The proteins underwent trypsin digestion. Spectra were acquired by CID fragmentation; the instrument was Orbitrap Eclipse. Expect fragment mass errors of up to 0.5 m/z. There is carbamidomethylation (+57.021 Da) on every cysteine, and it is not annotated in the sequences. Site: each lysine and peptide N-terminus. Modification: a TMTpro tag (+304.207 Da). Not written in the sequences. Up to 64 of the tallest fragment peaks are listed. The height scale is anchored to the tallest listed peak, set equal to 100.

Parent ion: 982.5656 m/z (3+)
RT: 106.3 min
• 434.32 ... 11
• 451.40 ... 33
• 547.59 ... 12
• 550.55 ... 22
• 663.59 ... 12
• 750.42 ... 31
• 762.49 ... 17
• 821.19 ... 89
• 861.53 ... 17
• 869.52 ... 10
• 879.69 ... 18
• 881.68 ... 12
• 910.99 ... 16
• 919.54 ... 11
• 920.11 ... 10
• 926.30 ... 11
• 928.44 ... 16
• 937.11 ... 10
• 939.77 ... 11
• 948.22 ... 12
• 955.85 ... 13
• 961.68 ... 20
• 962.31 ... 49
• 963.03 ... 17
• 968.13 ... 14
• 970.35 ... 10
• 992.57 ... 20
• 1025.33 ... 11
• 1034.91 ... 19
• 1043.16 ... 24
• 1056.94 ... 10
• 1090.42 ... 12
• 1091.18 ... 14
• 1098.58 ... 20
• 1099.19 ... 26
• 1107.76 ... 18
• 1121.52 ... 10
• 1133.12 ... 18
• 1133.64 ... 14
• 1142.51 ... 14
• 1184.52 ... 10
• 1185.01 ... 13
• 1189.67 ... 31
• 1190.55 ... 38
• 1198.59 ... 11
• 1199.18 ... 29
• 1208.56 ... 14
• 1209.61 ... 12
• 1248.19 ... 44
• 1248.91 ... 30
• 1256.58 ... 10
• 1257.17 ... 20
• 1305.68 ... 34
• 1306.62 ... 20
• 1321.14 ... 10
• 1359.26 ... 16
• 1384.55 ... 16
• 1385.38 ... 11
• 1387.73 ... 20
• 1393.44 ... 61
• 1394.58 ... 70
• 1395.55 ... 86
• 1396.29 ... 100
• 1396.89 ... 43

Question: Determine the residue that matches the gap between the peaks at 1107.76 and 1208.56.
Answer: The match is threonine (T): gap 100.80, residue mass 101.05.

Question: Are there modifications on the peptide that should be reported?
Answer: No, there is none to report.

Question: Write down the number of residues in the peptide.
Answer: 18 residues.

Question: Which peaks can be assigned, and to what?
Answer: 451.40 (y1 +K) | 663.59 (y3 +LV) | 750.42 (y4 +S) | 1107.76 (y7 +DLE) | 1208.56 (y8 +T) | 821.19 (y9 2+ +K) | 928.44 (y11 2+ +VD) | 1043.16 (y13 2+ +TE) | 1257.17 (y17 2+) | 962.31 (b6) | 1190.55 (b8 +EV) | 1305.68 (b9 +D) | 920.11 (b11 2+ +KT) | 1098.58 (b14 2+ +DLE) | 1198.59 (b16 2+ +SL) | 1248.19 (b17 2+ +V) | 910.99 (b11-H2O 2+) | 1133.12 (b15-H2O 2+) | 1189.67 (b16-H2O 2+) | 434.32 (b1 or y1-NH3) | 762.49 (b4 or y15 3+) | 861.53 (b5 or y5-H2O) | 869.52 (b10 2+ or y10-H2O 2+) | 992.57 (y6 or y12 2+) | 1209.61 (y8 iso1) | 1306.62 (b9 iso1)

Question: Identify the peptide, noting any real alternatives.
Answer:
- ELNTVTEVDKTDLESLVK | 0.99

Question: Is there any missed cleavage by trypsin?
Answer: The peptide has 1, after K10.

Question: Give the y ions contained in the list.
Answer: y1, y3, y4, y7, y8, y9, y11, y13 and y17.